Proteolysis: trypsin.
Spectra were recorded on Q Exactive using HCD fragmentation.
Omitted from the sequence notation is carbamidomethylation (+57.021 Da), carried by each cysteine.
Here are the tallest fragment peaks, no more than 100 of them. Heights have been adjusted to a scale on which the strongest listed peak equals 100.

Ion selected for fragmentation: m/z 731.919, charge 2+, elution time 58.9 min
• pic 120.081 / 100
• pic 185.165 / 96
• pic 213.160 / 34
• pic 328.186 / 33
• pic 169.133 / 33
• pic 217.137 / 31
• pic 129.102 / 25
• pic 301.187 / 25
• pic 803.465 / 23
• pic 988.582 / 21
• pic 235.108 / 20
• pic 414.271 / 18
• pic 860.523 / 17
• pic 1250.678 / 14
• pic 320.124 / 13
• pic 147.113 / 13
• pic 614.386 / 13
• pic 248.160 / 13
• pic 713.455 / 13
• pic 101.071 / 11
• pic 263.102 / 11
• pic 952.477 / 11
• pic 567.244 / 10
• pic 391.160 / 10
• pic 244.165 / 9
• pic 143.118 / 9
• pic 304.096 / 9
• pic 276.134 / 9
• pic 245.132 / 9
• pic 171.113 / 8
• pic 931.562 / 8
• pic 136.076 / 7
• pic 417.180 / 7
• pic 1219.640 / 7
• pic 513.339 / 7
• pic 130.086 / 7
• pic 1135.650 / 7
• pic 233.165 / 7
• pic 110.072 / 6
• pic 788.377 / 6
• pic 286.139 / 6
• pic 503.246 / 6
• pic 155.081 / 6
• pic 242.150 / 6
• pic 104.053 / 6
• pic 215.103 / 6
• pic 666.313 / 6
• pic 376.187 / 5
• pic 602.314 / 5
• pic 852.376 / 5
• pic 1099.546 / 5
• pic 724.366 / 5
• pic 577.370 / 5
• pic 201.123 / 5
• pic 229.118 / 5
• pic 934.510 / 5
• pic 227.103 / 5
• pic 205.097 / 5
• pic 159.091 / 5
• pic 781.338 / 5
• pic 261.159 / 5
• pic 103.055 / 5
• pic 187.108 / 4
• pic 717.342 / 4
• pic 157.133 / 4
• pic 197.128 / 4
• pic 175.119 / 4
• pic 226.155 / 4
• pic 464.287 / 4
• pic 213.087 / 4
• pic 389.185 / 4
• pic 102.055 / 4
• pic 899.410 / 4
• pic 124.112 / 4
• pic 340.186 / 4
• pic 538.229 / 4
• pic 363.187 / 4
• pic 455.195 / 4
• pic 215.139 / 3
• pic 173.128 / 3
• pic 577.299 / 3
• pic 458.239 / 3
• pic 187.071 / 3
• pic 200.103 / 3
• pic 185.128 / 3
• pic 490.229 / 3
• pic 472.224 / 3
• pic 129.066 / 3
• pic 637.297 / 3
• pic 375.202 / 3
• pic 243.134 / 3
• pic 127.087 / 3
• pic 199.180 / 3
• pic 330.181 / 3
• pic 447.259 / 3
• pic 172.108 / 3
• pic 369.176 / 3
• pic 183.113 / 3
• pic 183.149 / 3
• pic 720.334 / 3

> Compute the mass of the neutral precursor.
1461.823 Da. Working: subtract the proton mass 1.00728 from the m/z, then multiply by 2.

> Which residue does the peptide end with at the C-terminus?
Lysine, K.

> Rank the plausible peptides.
IVDFGAFVTVLGPK, confident, 99%

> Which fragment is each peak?
101.07 = GA-CO internal, 120.08 = imm. F, 127.09 = GP-CO internal, 129.07 = GA internal, 129.10 = y(1)-H2O, 130.09 = y(1)-NH3, 143.12 = LG-CO internal, 147.11 = y(1), 155.08 = GP internal, 171.11 = LG internal, 173.13 = VT-CO internal, 183.11 = VT-H2O internal, 185.17 = a(2), 187.11 = VD-CO internal, 201.12 = VT internal, 205.10 = FG internal, 213.16 = b(2), 215.10 = VD internal, 226.16 = y(2)-H2O, 235.11 = DF-CO internal, 244.17 = y(2), 263.10 = DF internal, 276.13 = FGA internal, 301.19 = y(3), 320.12 = DFG internal, 328.19 = b(3), 375.20 = GAFV internal, 391.16 = DFGA internal, 414.27 = y(4), 447.26 = FVTV internal, 513.34 = y(5), 614.39 = y(6), 713.46 = y(7), 860.52 = y(8), 931.56 = y(9), 988.58 = y(10), 1135.65 = y(11), 1250.68 = y(12)
Likely interfering peptide: IMGDLMPELGFLK (2+), giving 245.13 = b(2), 417.18 = b(4), 464.29 = y(4), 577.37 = y(5), 803.47 = y(7), 934.51 = y(8), 1219.64 = y(11)